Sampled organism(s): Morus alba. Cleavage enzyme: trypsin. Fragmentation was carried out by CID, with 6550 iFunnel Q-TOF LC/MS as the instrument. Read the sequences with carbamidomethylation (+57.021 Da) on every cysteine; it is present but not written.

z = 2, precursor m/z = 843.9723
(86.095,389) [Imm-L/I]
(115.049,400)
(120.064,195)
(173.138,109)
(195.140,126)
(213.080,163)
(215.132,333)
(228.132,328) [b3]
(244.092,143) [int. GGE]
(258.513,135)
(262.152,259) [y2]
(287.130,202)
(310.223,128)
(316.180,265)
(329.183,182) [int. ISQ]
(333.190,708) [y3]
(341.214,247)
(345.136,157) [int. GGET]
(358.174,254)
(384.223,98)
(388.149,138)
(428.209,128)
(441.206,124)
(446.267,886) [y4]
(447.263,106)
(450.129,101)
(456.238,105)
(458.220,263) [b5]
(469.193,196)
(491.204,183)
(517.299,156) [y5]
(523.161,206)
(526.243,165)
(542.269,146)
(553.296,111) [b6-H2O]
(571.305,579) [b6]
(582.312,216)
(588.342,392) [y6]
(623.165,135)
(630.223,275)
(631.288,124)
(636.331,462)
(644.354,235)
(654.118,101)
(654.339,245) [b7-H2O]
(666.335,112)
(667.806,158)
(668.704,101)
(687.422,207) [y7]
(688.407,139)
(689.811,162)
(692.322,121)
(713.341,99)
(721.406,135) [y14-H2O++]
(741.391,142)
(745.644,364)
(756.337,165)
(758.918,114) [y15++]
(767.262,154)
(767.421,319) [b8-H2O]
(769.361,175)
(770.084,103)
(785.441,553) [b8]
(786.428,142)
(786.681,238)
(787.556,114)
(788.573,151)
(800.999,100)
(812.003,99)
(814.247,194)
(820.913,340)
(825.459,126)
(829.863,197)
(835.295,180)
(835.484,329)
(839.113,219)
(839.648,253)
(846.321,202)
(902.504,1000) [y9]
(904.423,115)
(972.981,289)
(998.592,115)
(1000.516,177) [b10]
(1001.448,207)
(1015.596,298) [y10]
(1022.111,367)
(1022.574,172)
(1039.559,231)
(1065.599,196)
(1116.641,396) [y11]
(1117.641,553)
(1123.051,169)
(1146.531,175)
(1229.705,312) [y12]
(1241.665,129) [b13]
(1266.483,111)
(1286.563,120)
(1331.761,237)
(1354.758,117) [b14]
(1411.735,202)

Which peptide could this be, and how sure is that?
LGGETLTISQVAAIASR - 99%

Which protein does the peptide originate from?
Phenylalanine ammonia-lyase (PAL1, A0A0M4KXK5), residues 64 to 80; it is shared, with other genes numbering 1.

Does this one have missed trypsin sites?
No.

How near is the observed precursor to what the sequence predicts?
Theory gives m/z 843.9729; the error is then -0.7 ppm.

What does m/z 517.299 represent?
Ion y5 is the peak at m/z 517.299: the last 5 residues (AIASR), charge 1+.